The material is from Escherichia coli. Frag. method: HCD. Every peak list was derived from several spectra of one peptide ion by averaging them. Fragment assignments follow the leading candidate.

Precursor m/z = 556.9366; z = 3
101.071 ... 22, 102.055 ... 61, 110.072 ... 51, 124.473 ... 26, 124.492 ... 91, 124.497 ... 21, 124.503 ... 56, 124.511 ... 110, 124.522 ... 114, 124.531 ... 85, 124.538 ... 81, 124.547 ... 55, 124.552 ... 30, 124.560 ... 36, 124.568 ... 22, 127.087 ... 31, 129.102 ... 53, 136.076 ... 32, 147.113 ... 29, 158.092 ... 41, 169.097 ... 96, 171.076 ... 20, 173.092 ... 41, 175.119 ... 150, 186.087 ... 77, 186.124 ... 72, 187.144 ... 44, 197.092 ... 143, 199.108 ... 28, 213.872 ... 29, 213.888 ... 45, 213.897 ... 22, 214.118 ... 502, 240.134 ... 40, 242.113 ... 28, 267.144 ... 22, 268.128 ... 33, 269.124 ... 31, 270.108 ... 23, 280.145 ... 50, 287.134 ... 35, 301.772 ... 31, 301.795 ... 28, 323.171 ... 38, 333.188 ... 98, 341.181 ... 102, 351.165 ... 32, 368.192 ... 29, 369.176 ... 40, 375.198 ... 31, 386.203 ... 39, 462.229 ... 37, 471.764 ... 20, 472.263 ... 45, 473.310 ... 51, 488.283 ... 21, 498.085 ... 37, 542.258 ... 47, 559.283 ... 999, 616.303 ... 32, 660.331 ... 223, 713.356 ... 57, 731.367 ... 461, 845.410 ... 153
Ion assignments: 559.283 [y5], 214.118 [int. VN], 731.367 [y7], 660.331 [y6], 845.410 [y8], 175.119 [y1], 333.188 [y3], 186.087 [int. NA], 186.124 [int. GK], 102.055 [immonium E], 713.356 [y7-H2O], 280.145 [y5²⁺], 542.258 [y5-NH3], 173.092 [int. AT], 158.092 [y1-NH3], 386.203 [int. VNAT], 462.229 [y4], 287.134 [int. NAT], 269.124 [int. NAT-H2O], 199.108 [int. TP], 171.076 [b2-H3PO4]
Proposed peptides:
1) TS[Phospho]TGKVAVNATPESAR: tentative, 50%
2) T[Phospho]STGKVAVNATPESAR: doubtful, 25%
3) TST[Phospho]GKVAVNATPESAR: doubtful, 20%
The peaks do not settle the modification site.
From protein: Deoxyribose-phosphate aldolase (deoC, P0A6L0)
Protein positions: 168-183
Protein's organism: Escherichia coli